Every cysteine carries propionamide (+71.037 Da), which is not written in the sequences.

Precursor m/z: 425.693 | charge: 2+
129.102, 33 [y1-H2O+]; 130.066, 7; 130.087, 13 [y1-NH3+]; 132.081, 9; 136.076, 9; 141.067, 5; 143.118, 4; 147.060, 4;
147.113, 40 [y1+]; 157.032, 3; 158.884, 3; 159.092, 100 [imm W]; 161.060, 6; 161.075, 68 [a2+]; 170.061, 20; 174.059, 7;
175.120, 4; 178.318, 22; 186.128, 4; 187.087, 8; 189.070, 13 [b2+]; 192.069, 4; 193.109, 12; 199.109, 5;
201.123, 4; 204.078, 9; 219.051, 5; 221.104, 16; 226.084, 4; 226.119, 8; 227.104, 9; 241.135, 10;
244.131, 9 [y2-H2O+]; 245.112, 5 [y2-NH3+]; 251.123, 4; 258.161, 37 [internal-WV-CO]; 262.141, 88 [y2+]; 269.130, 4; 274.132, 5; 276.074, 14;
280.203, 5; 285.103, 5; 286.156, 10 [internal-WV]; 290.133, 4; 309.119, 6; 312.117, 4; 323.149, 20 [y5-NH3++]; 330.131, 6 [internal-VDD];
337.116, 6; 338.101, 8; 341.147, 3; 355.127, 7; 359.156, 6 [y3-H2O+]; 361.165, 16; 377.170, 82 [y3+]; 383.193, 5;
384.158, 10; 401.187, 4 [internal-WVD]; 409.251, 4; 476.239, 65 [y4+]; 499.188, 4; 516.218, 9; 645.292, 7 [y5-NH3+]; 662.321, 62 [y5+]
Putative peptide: GMWVDDK (prob. 0.95)
Mods: none; Chemical formula: C37H55N9O12S; Intensity explained: 67%; Backbone bonds with an ion: 5 of 6; Precursor neutral mass: 849.371 Da; Order not shown by the fragments: G1-M2

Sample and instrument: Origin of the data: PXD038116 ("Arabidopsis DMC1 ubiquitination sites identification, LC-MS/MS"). Sample conditions: organism: Arabidopsis thaliana; material: recombinant DMC1 protein purified from Escherichia coli; treatment: in vitro ubiquitination assay. Digestion was done with trypsin. Instrument of acquisition: Orbitrap Fusion Lumos.